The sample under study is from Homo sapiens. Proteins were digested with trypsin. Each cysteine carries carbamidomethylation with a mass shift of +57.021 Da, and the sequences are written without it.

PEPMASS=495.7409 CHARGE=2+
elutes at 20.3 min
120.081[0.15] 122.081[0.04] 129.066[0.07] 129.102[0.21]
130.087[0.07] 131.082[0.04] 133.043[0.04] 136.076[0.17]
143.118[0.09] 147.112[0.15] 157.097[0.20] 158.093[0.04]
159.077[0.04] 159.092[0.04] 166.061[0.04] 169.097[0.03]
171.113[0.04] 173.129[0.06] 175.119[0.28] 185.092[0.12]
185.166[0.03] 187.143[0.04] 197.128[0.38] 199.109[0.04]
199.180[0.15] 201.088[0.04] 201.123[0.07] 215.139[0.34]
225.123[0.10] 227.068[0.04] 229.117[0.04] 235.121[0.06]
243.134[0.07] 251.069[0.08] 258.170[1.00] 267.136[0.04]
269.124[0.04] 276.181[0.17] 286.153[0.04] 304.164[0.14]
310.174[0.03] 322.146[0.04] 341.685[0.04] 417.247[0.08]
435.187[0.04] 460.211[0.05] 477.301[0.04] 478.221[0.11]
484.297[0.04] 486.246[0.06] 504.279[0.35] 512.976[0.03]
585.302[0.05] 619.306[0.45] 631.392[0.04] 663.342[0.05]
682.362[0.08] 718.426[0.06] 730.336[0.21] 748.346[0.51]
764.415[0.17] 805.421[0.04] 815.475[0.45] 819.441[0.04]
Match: ELEDSLER
Match confidence: firm
Mods: none | Molecular formula: C40H67N11O18 | Precursor error: +0.7 ppm | Backbone bonds with an ion: 6 of 7 | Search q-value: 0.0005 | Source protein: Huntingtin-interacting protein 1 (HIP1, O00291) | Protein positions: 512-519
Ion assignments:
158.093 y1-NH3
175.119 y1
215.139 a2
225.123 b2-H2O
243.134 b2
286.153 y2-H2O
304.164 y2
417.247 y3
504.279 y4
619.306 y5
730.336 y6-H2O
748.346 y6